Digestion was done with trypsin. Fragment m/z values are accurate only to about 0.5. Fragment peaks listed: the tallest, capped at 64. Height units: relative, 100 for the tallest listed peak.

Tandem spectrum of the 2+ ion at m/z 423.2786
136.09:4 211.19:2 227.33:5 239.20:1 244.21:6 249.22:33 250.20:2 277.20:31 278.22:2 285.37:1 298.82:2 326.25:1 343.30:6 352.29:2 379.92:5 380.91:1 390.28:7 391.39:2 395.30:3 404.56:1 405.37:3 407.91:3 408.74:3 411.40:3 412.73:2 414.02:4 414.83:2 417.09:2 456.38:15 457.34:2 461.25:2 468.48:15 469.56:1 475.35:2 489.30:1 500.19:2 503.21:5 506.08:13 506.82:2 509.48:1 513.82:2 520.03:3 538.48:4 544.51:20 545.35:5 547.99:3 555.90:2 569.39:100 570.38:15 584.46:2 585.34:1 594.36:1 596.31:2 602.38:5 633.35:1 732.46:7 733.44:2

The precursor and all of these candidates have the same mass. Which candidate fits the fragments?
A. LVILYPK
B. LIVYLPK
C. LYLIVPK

Candidate C. b and y ion matches: 6 for A, 7 for B and 10 for C.

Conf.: very high
Ions assigned:
* 569.39 = y5
* 249.22 = a2
* 277.20 = b2
* 456.38 = y4
* 570.38 = y5 13C
* 390.28 = b3
* 732.46 = y6
* 244.21 = y2
* 343.30 = y3
* 602.38 = b5
* 136.09 = immonium Y
* 584.46 = b5-H2O
* 391.39 = b3 13C
* 457.34 = y4 13C
* 733.44 = y6 13C
* 585.34 = b5-H2O 13C